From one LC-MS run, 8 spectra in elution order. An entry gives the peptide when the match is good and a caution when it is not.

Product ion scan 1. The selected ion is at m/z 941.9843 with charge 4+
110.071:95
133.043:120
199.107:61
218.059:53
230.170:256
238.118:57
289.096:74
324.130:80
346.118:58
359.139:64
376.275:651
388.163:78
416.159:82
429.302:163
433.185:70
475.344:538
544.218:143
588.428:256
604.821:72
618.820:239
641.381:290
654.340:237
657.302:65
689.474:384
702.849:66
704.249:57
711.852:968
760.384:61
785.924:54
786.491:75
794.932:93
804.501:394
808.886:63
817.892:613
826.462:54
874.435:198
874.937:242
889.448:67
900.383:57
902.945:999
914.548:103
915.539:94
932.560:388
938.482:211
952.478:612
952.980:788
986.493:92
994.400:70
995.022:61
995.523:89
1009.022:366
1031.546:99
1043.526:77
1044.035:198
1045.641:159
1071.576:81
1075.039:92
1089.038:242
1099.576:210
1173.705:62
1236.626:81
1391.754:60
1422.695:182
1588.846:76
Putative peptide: K(+229.16)APDAGGC(+57.02)LHADPDLGVLC(+57.02)PTGC(+57.02)QLQDTLVK(+229.16), good; or (+229.16)-KAPDAGGC(+57.02)LHADPDLGVLC(+57.02)PTGC(+57.02)QLQDTLVK(+229.16), speculative
Positional isomers that this scan does not fully resolve.
Mods: a TMT 6/10/11-plex tag on K1, carbamidomethylation on C8, carbamidomethylation on C19, carbamidomethylation on C23 and a TMT 6/10/11-plex tag on K31 | Molecular formula: C155[13C]8H268N42[15N]2O51S3 | Precursor mass error: -0.5 ppm
Peak annotations, assuming the first:
110.071:95 = imm. H
133.043:120 = imm. C(cam)
199.107:61 = internal PT
218.059:53 = internal GC(+57.02)
230.170:256 = intact tag
238.118:57 = ?
289.096:74 = internal C(+57.02)Q
324.130:80 = internal HAD
346.118:58 = internal GC(+57.02)Q
359.139:64 = internal C(+57.02)PT
376.275:651 = y1
388.163:78 = internal GGC(+57.02)L
416.159:82 = internal C(+57.02)PTG
429.302:163 = b2
433.185:70 = ?
475.344:538 = y2
544.218:143 = internal PTGC(+57.02)Q
588.428:256 = y3
604.821:72 = ?
618.820:239 = b10++
641.381:290 = b4
654.340:237 = b11++
657.302:65 = internal PTGC(+57.02)QL
689.474:384 = y4
702.849:66 = b12-H2O++
704.249:57 = ?
711.852:968 = b12++
760.384:61 = b13++
785.924:54 = y12-H2O++
786.491:75 = y5-H2O
794.932:93 = y12++
804.501:394 = y5
808.886:63 = b14-H2O++
817.892:613 = b14++
826.462:54 = b7
874.435:198 = b15++
874.937:242 = b15++ isotope
889.448:67 = y22+++
900.383:57 = ?
902.945:999 = b16++
914.548:103 = y6-H2O
915.539:94 = y6-NH3
932.560:388 = y6
938.482:211 = ?
952.478:612 = b17++
952.980:788 = b17++ isotope
986.493:92 = b8
994.400:70 = ?
995.022:61 = ?
995.523:89 = ?
1009.022:366 = b18++
1031.546:99 = ?
1043.526:77 = ?
1044.035:198 = ?
1045.641:159 = y7
1071.576:81 = a9
1075.039:92 = ?
1089.038:242 = b19++
1099.576:210 = b9
1173.705:62 = y8
1236.626:81 = b10
1391.754:60 = ?
1422.695:182 = b12
1588.846:76 = y12

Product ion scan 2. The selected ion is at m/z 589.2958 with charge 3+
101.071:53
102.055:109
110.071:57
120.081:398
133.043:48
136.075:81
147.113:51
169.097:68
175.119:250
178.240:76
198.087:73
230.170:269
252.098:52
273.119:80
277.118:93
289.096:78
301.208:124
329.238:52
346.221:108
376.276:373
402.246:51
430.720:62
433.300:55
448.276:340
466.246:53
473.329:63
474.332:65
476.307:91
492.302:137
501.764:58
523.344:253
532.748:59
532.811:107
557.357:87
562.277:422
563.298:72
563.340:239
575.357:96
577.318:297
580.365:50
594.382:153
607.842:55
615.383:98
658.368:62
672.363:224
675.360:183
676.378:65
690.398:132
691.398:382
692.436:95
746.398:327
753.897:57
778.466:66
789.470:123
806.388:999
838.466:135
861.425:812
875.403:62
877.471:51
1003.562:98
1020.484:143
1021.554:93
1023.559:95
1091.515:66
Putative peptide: (+229.16)-AFQ(+0.98)NDVDALC(+57.02)NLR, good; or (+229.16)-AFQN(+0.98)DVDALC(+57.02)NLR, speculative
Positional isomers that this scan does not fully resolve.
Mods: a TMT 6/10/11-plex tag on the N-terminus, deamidation on Q3 and carbamidomethylation on C10 | Molecular formula: C72[13C]4H121N20[15N]O25S | Precursor mass error: -0.7 ppm
Peak annotations, assuming the first:
101.071:53 = ?
102.055:109 = ?
110.071:57 = ?
120.081:398 = imm. F
133.043:48 = imm. C(cam)
136.075:81 = ?
147.113:51 = ?
169.097:68 = ?
175.119:250 = y1
178.240:76 = ?
198.087:73 = ?
230.170:269 = intact tag
252.098:52 = ?
273.119:80 = ?
277.118:93 = internal FQ(+0.98)
289.096:78 = ?
301.208:124 = b1
329.238:52 = ?
346.221:108 = ?
376.276:373 = ?
402.246:51 = y3
430.720:62 = ?
433.300:55 = ?
448.276:340 = b2
466.246:53 = ?
473.329:63 = ?
474.332:65 = ?
476.307:91 = ?
492.302:137 = ?
501.764:58 = ?
523.344:253 = ?
532.748:59 = ?
532.811:107 = ?
557.357:87 = ?
562.277:422 = y4
563.298:72 = ?
563.340:239 = ?
575.357:96 = ?
577.318:297 = b3
580.365:50 = ?
594.382:153 = ?
607.842:55 = ?
615.383:98 = ?
658.368:62 = ?
672.363:224 = ?
675.360:183 = y5
676.378:65 = ?
690.398:132 = ?
691.398:382 = ?
692.436:95 = ?
746.398:327 = y6
753.897:57 = ?
778.466:66 = ?
789.470:123 = ?
806.388:999 = b5
838.466:135 = ?
861.425:812 = y7
875.403:62 = ?
877.471:51 = ?
1003.562:98 = ?
1020.484:143 = b7
1021.554:93 = ?
1023.559:95 = ?
1091.515:66 = b8

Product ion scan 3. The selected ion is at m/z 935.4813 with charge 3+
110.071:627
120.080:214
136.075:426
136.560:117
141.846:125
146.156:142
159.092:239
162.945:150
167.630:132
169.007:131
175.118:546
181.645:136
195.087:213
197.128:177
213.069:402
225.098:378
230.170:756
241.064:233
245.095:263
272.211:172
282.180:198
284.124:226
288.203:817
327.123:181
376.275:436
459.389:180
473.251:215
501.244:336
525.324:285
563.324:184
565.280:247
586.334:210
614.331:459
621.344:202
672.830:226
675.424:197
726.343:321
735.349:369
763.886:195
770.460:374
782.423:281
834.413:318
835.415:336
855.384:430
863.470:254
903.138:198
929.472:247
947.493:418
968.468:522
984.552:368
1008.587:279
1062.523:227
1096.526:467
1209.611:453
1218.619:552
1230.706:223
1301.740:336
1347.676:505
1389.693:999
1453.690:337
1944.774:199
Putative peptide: LYSHIPALLNTQPM(+15.99)LQLEYTATDR, good
Mods: oxidation on M14 | Molecular formula: C125H198N32O39S | Precursor mass error: +0.2 ppm
Peak annotations:
110.071:627 = imm. H
120.080:214 = ?
136.075:426 = imm. Y
136.560:117 = ?
141.846:125 = ?
146.156:142 = ?
159.092:239 = ?
162.945:150 = ?
167.630:132 = ?
169.007:131 = ?
175.118:546 = y1
181.645:136 = ?
195.087:213 = ?
197.128:177 = ?
213.069:402 = ?
225.098:378 = ?
230.170:756 = ?
241.064:233 = ?
245.095:263 = ?
272.211:172 = ?
282.180:198 = internal IPA
284.124:226 = ?
288.203:817 = ?
327.123:181 = ?
376.275:436 = ?
459.389:180 = ?
473.251:215 = a4
501.244:336 = b4
525.324:285 = ?
563.324:184 = ?
565.280:247 = ?
586.334:210 = a5
614.331:459 = b5
621.344:202 = ?
672.830:226 = ?
675.424:197 = ?
726.343:321 = y6
735.349:369 = ?
763.886:195 = ?
770.460:374 = ?
782.423:281 = b7
834.413:318 = ?
835.415:336 = ?
855.384:430 = y7
863.470:254 = ?
903.138:198 = ?
929.472:247 = p-H2O+++
947.493:418 = ?
968.468:522 = y8
984.552:368 = ?
1008.587:279 = b9
1062.523:227 = ?
1096.526:467 = y9
1209.611:453 = y10
1218.619:552 = ?
1230.706:223 = ?
1301.740:336 = ?
1347.676:505 = ?
1389.693:999 = y12-CH4SO
1453.690:337 = y12
1944.774:199 = ?

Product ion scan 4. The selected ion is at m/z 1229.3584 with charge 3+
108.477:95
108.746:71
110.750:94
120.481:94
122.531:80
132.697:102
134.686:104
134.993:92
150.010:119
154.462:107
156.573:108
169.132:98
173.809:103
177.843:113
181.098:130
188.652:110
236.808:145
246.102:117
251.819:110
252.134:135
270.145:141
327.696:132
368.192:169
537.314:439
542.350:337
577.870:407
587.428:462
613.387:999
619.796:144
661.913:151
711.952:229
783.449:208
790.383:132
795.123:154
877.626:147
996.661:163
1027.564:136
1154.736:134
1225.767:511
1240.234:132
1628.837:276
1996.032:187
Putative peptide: (+229.16)-K(+229.16)PAAGLSAAPVPTAPAAGAPLLDFGSDFVPPAPR selected as M+1, tentative
Peak annotations:
108.477:95 = ?
108.746:71 = ?
110.750:94 = ?
120.481:94 = ?
122.531:80 = ?
132.697:102 = ?
134.686:104 = ?
134.993:92 = ?
150.010:119 = ?
154.462:107 = ?
156.573:108 = ?
169.132:98 = ?
173.809:103 = ?
177.843:113 = ?
181.098:130 = ?
188.652:110 = ?
236.808:145 = ?
246.102:117 = ?
251.819:110 = ?
252.134:135 = internal PTA-H2O
270.145:141 = internal PTA
327.696:132 = ?
368.192:169 = internal PAAGA
537.314:439 = y5
542.350:337 = b7++
577.870:407 = b8++
587.428:462 = b1
613.387:999 = b9++
619.796:144 = ?
661.913:151 = b10++
711.952:229 = ?
783.449:208 = y7
790.383:132 = ?
795.123:154 = ?
877.626:147 = ?
996.661:163 = b6
1027.564:136 = ?
1154.736:134 = b8
1225.767:511 = b9
1240.234:132 = ?
1628.837:276 = ?
1996.032:187 = ?

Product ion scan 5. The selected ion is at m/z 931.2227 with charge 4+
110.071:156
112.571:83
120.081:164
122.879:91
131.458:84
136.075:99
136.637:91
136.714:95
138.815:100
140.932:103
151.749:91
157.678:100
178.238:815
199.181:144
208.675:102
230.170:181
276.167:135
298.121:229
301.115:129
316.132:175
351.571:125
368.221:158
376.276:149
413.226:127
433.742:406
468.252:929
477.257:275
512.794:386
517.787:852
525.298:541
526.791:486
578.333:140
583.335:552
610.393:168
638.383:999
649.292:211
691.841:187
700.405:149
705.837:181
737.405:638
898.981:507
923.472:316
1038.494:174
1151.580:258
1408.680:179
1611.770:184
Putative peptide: (+229.16)-ASHLPMSVIIVGVGGADFEAMEQLDADGGPLHTR selected as M+2, good
Mods: a TMT 6/10/11-plex tag on the N-terminus | Molecular formula: C159[13C]4H260N43[15N]O51S2
Peak annotations:
110.071:156 = imm. H
112.571:83 = ?
120.081:164 = imm. F
122.879:91 = ?
131.458:84 = ?
136.075:99 = ?
136.637:91 = ?
136.714:95 = ?
138.815:100 = ?
140.932:103 = ?
151.749:91 = ?
157.678:100 = ?
178.238:815 = ?
199.181:144 = ?
208.675:102 = ?
230.170:181 = intact tag
276.167:135 = y2
298.121:229 = internal PMS-H2O
301.115:129 = internal GGAD
316.132:175 = internal PMS
351.571:125 = ?
368.221:158 = b5++
376.276:149 = ?
413.226:127 = y3
433.742:406 = b6++
468.252:929 = b7-H2O++
477.257:275 = b7++
512.794:386 = ?
517.787:852 = b8-H2O++
525.298:541 = b3
526.791:486 = b8++
578.333:140 = ?
583.335:552 = b9++
610.393:168 = ?
638.383:999 = b4
649.292:211 = ?
691.841:187 = ?
700.405:149 = ?
705.837:181 = ?
737.405:638 = y7
898.981:507 = ?
923.472:316 = y9
1038.494:174 = y10
1151.580:258 = y11
1408.680:179 = y13
1611.770:184 = ?

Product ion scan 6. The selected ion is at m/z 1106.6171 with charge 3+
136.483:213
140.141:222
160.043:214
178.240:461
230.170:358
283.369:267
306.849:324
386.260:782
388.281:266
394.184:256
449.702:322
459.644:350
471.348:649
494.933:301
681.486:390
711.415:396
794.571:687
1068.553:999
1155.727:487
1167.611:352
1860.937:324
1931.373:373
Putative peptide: IK(+229.16)PLLPYTPGSDVAGVIEAVGDNASTFK(+229.16), good
Mods: a TMT 6/10/11-plex tag on K2 and a TMT 6/10/11-plex tag on K28 | Molecular formula: C146[13C]8H247N33[15N]2O45 | Precursor mass error: -0.9 ppm
Peak annotations:
136.483:213 = ?
140.141:222 = ?
160.043:214 = ?
178.240:461 = ?
230.170:358 = intact tag
283.369:267 = ?
306.849:324 = ?
386.260:782 = ?
388.281:266 = ?
394.184:256 = ?
449.702:322 = ?
459.644:350 = ?
471.348:649 = b2
494.933:301 = ?
681.486:390 = b4
711.415:396 = y4
794.571:687 = b5
1068.553:999 = y8
1155.727:487 = b8
1167.611:352 = y9
1860.937:324 = ?
1931.373:373 = ?

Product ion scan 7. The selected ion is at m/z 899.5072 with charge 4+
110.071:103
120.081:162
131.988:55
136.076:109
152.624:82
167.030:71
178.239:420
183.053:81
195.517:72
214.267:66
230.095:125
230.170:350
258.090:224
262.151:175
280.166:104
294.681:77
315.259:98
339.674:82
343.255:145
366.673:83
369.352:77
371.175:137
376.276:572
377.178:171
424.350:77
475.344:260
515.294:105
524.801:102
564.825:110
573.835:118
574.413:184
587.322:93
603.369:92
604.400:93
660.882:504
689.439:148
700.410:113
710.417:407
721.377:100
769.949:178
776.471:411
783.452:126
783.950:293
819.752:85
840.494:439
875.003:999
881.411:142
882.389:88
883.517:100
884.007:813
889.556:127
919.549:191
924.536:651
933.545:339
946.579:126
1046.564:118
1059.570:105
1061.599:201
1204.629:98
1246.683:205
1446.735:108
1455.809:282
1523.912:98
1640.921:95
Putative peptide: (+229.16)-GLYGIK(+229.16)DDVFLSVPC(+57.02)ILGQN(+0.98)GISDVVK(+229.16), good
Mods: a TMT 6/10/11-plex tag on the N-terminus, a TMT 6/10/11-plex tag on K6, carbamidomethylation on C15, deamidation on N20 and a TMT 6/10/11-plex tag on K27 | Molecular formula: C155[13C]12H271N34[15N]3O47S | Precursor mass error: +0.3 ppm
Peak annotations:
110.071:103 = ?
120.081:162 = imm. F
131.988:55 = ?
136.076:109 = imm. Y
152.624:82 = ?
167.030:71 = ?
178.239:420 = ?
183.053:81 = ?
195.517:72 = ?
214.267:66 = ?
230.095:125 = internal PC(+57.02)-CO
230.170:350 = intact tag
258.090:224 = internal PC(+57.02)
262.151:175 = ?
280.166:104 = ?
294.681:77 = ?
315.259:98 = ?
339.674:82 = ?
343.255:145 = ?
366.673:83 = ?
369.352:77 = ?
371.175:137 = internal PC(+57.02)I
376.276:572 = y1
377.178:171 = ?
424.350:77 = ?
475.344:260 = y2
515.294:105 = ?
524.801:102 = ?
564.825:110 = ?
573.835:118 = ?
574.413:184 = y3
587.322:93 = ?
603.369:92 = b7++
604.400:93 = ?
660.882:504 = b8++
689.439:148 = y4
700.410:113 = ?
710.417:407 = b9++
721.377:100 = ?
769.949:178 = ?
776.471:411 = y5
783.452:126 = ?
783.950:293 = b10++
819.752:85 = ?
840.494:439 = b11++
875.003:999 = b12-H2O++
881.411:142 = ?
882.389:88 = ?
883.517:100 = ?
884.007:813 = b12++
889.556:127 = y6
919.549:191 = ?
924.536:651 = b13-H2O++
933.545:339 = b13++
946.579:126 = y7
1046.564:118 = ?
1059.570:105 = ?
1061.599:201 = y8
1204.629:98 = ?
1246.683:205 = y10
1446.735:108 = ?
1455.809:282 = ?
1523.912:98 = ?
1640.921:95 = ?

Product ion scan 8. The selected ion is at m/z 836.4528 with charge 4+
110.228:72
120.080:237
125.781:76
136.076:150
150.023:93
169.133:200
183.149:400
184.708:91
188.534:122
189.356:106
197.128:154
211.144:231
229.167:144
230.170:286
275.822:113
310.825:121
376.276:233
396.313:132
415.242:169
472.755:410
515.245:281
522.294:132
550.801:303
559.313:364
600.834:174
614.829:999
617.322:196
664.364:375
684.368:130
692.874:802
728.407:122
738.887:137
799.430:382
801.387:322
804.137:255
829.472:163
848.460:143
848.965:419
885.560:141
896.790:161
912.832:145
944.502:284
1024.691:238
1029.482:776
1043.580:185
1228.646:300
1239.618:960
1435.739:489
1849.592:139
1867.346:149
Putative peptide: (+229.16)-YSHLVDVGQVGVNVPIPVPLPMFSFTGSR selected as M+1, firm
Mods: a TMT 6/10/11-plex tag on the N-terminus | Molecular formula: C152[13C]4H242N37[15N]O41S
Peak annotations:
110.228:72 = ?
120.080:237 = imm. F
125.781:76 = ?
136.076:150 = imm. Y
150.023:93 = ?
169.133:200 = internal VP-CO
183.149:400 = internal PI-CO
184.708:91 = ?
188.534:122 = ?
189.356:106 = ?
197.128:154 = internal VP
211.144:231 = internal PI
229.167:144 = ?
230.170:286 = intact tag
275.822:113 = ?
310.825:121 = ?
376.276:233 = ?
396.313:132 = ?
415.242:169 = b5++
472.755:410 = b6++
515.245:281 = y9++
522.294:132 = b7++
550.801:303 = b8++
559.313:364 = ?
600.834:174 = ?
614.829:999 = b9++
617.322:196 = b3
664.364:375 = b10++
684.368:130 = ?
692.874:802 = b11++
728.407:122 = ?
738.887:137 = ?
799.430:382 = b13++
801.387:322 = y7
804.137:255 = ?
829.472:163 = b5
848.460:143 = ?
848.965:419 = b14++
885.560:141 = ?
896.790:161 = ?
912.832:145 = ?
944.502:284 = b6
1024.691:238 = ?
1029.482:776 = y9
1043.580:185 = b7
1228.646:300 = b9
1239.618:960 = y11
1435.739:489 = y13
1849.592:139 = ?
1867.346:149 = ?

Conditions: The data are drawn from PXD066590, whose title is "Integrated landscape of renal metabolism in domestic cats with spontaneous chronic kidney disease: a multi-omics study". Sampled organism(s): Felis catus. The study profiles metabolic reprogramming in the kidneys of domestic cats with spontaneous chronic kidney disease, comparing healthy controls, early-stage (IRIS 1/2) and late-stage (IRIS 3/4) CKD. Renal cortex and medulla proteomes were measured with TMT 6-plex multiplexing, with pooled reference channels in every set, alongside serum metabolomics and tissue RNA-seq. Recorded for this sample: material: kidney medulla. Digest: trypsin. Instrument for these spectra: Orbitrap Fusion Lumos.